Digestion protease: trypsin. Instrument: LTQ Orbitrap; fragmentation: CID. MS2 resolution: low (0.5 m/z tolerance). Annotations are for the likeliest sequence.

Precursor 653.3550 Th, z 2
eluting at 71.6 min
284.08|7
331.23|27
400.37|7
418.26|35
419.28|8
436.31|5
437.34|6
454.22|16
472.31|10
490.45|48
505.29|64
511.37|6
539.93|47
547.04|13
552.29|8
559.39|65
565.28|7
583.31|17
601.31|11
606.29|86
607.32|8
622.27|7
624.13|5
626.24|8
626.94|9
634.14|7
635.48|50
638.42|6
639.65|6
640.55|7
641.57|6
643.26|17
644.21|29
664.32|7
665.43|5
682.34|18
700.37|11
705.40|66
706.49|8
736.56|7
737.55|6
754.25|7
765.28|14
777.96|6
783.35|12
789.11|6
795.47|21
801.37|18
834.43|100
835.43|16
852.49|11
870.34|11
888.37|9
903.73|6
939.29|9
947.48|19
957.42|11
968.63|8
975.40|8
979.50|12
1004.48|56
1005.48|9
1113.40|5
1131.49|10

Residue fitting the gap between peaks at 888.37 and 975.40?
With a residue mass of 87.03, serine (S) matches the gap of 87.03.

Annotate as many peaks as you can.
m/z 331.23: y3 +GVR
m/z 418.26: y4 +S
m/z 505.29: y5 +S
m/z 606.29: y6 +T
m/z 705.40: y7 +V
m/z 834.43: y8 +E
m/z 947.48: y9 +L
m/z 1004.48: y10 +G
m/z 559.39: y11²⁺ +I
m/z 472.31: b5
m/z 601.31: b6 +E
m/z 700.37: b7 +V
m/z 801.37: b8 +T
m/z 888.37: b9 +S
m/z 975.40: b10 +S
m/z 1131.49: b12 +GV
m/z 400.37: y4-H2O
m/z 284.08: b3-H2O
m/z 454.22: b5-H2O
m/z 583.31: b6-H2O
m/z 682.34: b7-H2O
m/z 783.35: b8-H2O
m/z 957.42: b10-H2O
m/z 644.21: prec-H2O²⁺
m/z 419.28: y4 isotope
m/z 607.32: y6 isotope
m/z 706.49: y7 isotope
m/z 835.43: y8 isotope
m/z 1005.48: y10 isotope

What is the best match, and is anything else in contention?
TSIGLEVTSSGVR
Reliability: secure

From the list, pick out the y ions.
y3, y4, y5, y6, y7, y8, y9, y10 and y11.

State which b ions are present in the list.
b5, b6, b7, b8, b9, b10 and b12.